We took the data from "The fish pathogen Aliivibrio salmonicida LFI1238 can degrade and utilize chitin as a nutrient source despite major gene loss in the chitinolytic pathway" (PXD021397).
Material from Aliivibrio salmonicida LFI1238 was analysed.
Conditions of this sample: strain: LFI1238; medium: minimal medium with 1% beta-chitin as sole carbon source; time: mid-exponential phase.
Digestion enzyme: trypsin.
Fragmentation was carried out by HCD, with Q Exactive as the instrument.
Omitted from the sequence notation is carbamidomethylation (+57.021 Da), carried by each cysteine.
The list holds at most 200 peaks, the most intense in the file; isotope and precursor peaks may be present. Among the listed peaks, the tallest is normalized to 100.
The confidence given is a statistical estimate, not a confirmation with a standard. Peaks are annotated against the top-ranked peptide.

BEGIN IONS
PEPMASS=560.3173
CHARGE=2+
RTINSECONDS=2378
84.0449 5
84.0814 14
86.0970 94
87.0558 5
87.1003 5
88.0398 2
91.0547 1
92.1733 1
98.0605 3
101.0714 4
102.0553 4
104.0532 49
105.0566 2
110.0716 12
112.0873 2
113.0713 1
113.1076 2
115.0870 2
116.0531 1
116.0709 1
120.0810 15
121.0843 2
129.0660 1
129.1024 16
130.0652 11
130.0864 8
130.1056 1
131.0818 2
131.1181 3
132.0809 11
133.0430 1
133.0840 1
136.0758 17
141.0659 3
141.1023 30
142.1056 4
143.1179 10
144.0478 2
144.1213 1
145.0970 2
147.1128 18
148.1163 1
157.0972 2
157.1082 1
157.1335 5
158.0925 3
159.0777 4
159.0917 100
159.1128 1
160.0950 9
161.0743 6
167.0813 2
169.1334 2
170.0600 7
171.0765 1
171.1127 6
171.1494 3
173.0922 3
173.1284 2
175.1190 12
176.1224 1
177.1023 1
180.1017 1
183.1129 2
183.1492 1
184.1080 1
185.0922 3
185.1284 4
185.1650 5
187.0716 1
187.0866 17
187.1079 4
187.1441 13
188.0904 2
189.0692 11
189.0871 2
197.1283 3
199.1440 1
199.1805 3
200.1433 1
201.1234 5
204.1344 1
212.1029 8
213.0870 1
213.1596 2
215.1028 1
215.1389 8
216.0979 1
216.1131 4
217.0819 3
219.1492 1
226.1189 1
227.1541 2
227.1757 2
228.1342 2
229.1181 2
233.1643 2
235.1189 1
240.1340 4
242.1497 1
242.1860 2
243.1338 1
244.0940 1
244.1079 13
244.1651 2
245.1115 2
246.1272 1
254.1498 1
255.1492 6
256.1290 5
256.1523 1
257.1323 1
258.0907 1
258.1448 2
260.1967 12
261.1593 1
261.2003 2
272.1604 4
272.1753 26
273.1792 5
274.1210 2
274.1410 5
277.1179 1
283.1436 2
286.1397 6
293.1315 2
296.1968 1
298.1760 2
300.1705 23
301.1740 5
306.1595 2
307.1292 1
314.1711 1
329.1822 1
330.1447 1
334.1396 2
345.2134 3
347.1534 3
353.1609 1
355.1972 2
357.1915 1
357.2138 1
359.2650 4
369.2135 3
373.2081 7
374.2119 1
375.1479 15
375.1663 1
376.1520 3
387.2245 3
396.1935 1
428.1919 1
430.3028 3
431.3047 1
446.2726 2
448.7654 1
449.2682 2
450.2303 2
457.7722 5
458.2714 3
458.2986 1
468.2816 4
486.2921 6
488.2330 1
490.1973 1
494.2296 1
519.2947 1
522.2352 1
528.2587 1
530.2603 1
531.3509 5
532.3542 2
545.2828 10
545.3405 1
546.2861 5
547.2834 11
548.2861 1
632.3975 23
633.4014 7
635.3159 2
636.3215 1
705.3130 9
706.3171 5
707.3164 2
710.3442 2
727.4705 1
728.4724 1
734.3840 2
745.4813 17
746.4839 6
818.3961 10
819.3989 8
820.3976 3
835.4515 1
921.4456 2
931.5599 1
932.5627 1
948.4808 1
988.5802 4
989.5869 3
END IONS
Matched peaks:
84.0814 K-NH3 immonium
86.0970 L/I immonium
87.1003 L/I immonium iso1
104.0532 M immonium
105.0566 M immonium iso1
129.1024 y1-H2O
130.0864 y1-NH3
130.1056 y1-H2O iso1
143.1179 int AV-CO
144.1213 int AV-CO iso1
145.0970 int TA-CO
147.1128 y1
148.1163 y1 iso1
159.0917 W immonium
160.0950 W immonium iso1
161.0743 a2
171.1127 int AV
173.0922 int TA
185.1650 int VI-CO
187.1441 int LT-CO
189.0692 b2
197.1283 int LT-H2O
213.1596 int VI
215.1389 int LT
216.1131 int GW-CO
242.1860 y2-H2O
244.1079 int GW
245.1115 int GW iso1
254.1498 int TAV-H2O
256.1290 int TTA-H2O
257.1323 int TTA-H2O iso1
260.1967 y2
261.2003 y2 iso1
272.1604 int TAV
272.1753 int WL-CO
273.1792 int WL-CO iso1
274.1410 int TTA
300.1705 int WL
301.1740 int WL iso1
347.1534 a3
357.1915 int GWL
359.2650 y3
373.2081 int TTAV
374.2119 int TTAV iso1
375.1479 b3
376.1520 b3 iso1
387.2245 int LTTA
430.3028 y4
431.3047 y4 iso1
457.7722 y8-NH3^2
458.2714 y8-NH3^2 iso1
488.2330 b4
531.3509 y5
532.3542 y5 iso1
632.3975 y6
633.4014 y6 iso1
727.4705 y7-H2O
728.4724 y7-H2O iso1
745.4813 y7
746.4839 y7 iso1
931.5599 y8
932.5627 y8 iso1
988.5802 y9
989.5869 y9 iso1
Proposed peptide: MGWLTTAVIK
Posterior probability: 99%
Modifications: none
Chemical formula: C52H86N12O13S
Calculated monoisotopic mass: 1118.6158 Da
Precursor error: +3.8 ppm
Share of listed intensity explained: 59%
Cleavages seen: 9 of 9
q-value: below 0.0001
From protein: Phosphatidylserine decarboxylase proenzyme (psd, B6EMR5)
Organism: Aliivibrio salmonicida
Neutral mass: 1118.620 Da